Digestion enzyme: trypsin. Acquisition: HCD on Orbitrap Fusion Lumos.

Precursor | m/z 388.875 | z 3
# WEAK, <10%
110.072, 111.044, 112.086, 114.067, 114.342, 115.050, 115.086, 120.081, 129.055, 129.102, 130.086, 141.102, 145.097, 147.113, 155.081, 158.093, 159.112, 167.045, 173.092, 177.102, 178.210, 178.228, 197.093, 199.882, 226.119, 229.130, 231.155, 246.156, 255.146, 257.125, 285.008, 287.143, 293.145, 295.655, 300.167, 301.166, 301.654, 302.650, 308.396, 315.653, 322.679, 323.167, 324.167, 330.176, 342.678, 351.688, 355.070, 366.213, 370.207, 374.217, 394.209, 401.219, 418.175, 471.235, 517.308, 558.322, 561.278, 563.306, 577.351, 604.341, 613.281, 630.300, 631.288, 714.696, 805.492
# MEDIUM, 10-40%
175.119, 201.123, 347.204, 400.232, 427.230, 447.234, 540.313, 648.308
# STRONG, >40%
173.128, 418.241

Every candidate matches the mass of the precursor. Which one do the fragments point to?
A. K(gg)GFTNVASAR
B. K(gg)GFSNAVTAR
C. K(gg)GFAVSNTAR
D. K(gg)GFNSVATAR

K(gg)GFNSVATAR, choice D. Matched b and y ions stand at 4 for A, 7 for B, 5 for C and 10 for D.

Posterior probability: 99%
Ion assignments:
112.09 → imm(R-NH3)
120.08 → imm(F)
145.10 → internal AT-CO
155.08 → internal AT-H2O
158.09 → y1-NH3
173.09 → internal AT
175.12 → y1
229.13 → y2-NH3
246.16 → y2
300.17 → b2
315.65 → b5-H2O²⁺
330.18 → y3-NH3
347.20 → y3
400.23 → y4-H2O
418.24 → y4
447.23 → b3
517.31 → y5
561.28 → b4
604.34 → y6
630.30 → b5-H2O
631.29 → b5-NH3
648.31 → b5